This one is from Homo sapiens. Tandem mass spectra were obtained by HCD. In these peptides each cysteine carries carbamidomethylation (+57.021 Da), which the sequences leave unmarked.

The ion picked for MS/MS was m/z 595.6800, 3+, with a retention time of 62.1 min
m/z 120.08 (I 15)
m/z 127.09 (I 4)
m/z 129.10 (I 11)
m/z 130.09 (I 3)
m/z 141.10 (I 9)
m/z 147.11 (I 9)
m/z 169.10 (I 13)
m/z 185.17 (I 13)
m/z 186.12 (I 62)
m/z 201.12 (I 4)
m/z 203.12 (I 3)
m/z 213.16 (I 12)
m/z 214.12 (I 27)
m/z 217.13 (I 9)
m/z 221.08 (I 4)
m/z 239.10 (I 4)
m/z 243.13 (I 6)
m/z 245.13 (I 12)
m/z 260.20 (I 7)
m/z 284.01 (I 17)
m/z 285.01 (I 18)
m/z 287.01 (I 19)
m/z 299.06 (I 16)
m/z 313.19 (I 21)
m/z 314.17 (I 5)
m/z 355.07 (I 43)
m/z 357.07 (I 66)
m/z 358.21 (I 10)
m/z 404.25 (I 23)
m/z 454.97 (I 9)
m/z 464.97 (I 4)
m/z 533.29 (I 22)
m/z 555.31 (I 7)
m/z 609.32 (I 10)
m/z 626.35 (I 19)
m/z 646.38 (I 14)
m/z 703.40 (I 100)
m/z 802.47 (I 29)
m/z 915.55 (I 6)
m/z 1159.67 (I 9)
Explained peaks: 147.11 = y1, 260.20 = y2, 404.25 = y4, 533.29 = y5, 646.38 = y6, 703.40 = y7, 802.47 = y8, 915.55 = y9, 1159.67 = y11, 214.12 = b2, 313.19 = b3, 555.31 = b5, 626.35 = b6, 129.10 = y1-H2O, 130.09 = y1-NH3, 609.32 = b6-NH3, 186.12 = a2, 141.10 = AP-CO internal, 169.10 = AP internal, 185.17 = VL-CO internal, 201.12 = SL internal, 213.16 = VL internal, 217.13 = PF-CO internal, 243.13 = LE internal, 245.13 = PF internal, 314.17 = LEA internal, 358.21 = PFL internal, 120.08 = F immonium
Call: NVVLEAPFLVGIEGSLK, probability 99%
Chemical formula: C83H137N19O24 | Share of listed intensity explained: 70% | Backbone bonds with an ion: 12 of 16 | Neutral mass: 1784.018 Da